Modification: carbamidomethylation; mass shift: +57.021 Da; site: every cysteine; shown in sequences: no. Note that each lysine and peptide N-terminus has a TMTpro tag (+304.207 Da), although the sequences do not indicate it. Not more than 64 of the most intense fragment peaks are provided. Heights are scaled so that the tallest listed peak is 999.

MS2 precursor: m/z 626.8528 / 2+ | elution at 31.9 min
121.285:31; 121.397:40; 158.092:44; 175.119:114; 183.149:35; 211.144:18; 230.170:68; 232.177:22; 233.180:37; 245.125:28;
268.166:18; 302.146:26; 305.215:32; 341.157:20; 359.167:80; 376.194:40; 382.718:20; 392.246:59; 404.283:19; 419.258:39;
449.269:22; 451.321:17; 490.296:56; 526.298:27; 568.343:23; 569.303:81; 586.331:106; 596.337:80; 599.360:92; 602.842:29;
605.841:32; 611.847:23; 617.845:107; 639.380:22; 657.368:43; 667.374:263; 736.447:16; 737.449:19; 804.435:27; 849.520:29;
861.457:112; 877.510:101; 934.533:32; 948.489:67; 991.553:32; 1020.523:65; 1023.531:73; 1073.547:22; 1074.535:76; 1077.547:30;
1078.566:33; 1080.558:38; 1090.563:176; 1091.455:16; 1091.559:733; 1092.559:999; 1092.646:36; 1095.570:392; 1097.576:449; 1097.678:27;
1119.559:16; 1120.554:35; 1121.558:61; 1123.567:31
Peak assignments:
| m/z | ion |
|---|---|
| 667.374 | b4 |
| 175.119 | y1 |
| 861.457 | y9 |
| 617.845 | precursor-18^2 |
| 586.331 | y6 |
| 877.510 | b6 |
| 569.303 | y6-17 |
| 359.167 | y4-17 |
| 596.337 | b3 |
| 392.246 | b1 |
| 158.092 | y1-17 |
| 657.368 | y7 |
| 376.194 | y4 |
| 934.533 | b7 |
| 305.215 | intact tag |
| 991.553 | b8 |
| 849.520 | a6 |
| 245.125 | y2-17 |
| 804.435 | y8 |
| 302.146 | y3-17 |
| 568.343 | a3 |
| 449.269 | b2 |
| 639.380 | a4 |
| 268.166 | int PIG |
What it could be:
* SGFAPIGGSR	0.99
PTMs: only the fixed ones
Theoretical neutral mass: 1251.6896 Da
Precursor error: +1.1 ppm
Intensity explained: 27%
Bond coverage: 8 of 9
Source protein: Type II inositol 1,4,5-trisphosphate 5-phosphatase (Inpp5b, Q8K337)
Location: 170-179
Protein's organism: Mus musculus
Observed mass: 1251.691 Da
Order taken from the database: P5-I6

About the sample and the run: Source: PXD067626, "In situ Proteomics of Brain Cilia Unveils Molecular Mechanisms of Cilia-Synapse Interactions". Derived from Mus musculus. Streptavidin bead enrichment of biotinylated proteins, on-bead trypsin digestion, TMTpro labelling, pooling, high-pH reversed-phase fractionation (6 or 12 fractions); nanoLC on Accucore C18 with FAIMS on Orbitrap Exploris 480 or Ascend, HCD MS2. Sample conditions: extract: streptavidin-enriched biotinylated proteins; fraction: fraction 9. Protease: trypsin. Fragmentation mode: HCD.